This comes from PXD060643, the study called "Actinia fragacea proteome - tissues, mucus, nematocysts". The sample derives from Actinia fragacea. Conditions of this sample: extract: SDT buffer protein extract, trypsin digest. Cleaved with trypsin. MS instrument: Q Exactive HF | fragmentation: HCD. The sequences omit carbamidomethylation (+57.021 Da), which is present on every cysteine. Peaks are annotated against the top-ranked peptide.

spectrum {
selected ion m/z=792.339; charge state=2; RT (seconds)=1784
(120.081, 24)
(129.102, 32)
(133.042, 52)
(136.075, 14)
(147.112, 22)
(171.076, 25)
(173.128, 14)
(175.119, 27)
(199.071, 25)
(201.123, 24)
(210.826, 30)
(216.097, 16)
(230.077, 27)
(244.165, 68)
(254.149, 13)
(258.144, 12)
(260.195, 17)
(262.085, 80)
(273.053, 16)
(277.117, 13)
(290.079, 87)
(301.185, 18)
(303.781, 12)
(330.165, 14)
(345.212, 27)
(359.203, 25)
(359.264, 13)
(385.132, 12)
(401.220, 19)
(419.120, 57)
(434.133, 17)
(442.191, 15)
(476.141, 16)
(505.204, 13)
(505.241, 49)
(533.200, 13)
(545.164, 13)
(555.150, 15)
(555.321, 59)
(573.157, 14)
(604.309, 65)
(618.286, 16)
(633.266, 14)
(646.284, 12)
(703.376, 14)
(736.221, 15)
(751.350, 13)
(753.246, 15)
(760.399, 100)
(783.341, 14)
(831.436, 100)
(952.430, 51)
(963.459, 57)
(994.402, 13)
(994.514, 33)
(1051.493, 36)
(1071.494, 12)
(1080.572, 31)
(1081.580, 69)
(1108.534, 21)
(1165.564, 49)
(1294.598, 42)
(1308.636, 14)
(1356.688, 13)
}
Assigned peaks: 147.11 -> y1 +K, 244.17 -> y2 +P, 345.21 -> y3 +T, 505.24 -> y4 +C, 604.31 -> y5 +V, 703.38 -> y6 +V, 760.40 -> y7 +G, 831.44 -> y8 +A, 1108.53 -> y10 +NY, 1165.56 -> y11 +G, 1294.60 -> y12 +E, 290.08 -> b2 +CE, 419.12 -> b3 +E, 476.14 -> b4 +G, 753.25 -> b6 +NY, 129.10 -> y1-H2O, 573.16 -> b5-NH3, 736.22 -> b6-NH3, 133.04 -> a1, 262.09 -> a2, 783.34 -> precursor-H2O(2+), 136.08 -> immonium Y
Possible sequences:
1) CEEGNYAGVVCTPK: confident
Modified residues: only the fixed ones; Theoretical neutral mass: 1582.6756 Da; Share of listed intensity explained: 51%; Measured neutral mass: 1582.663 Da; Termini: one end was not made by the enzyme; Residues whose order the peaks leave open: C1-E2, N5-Y6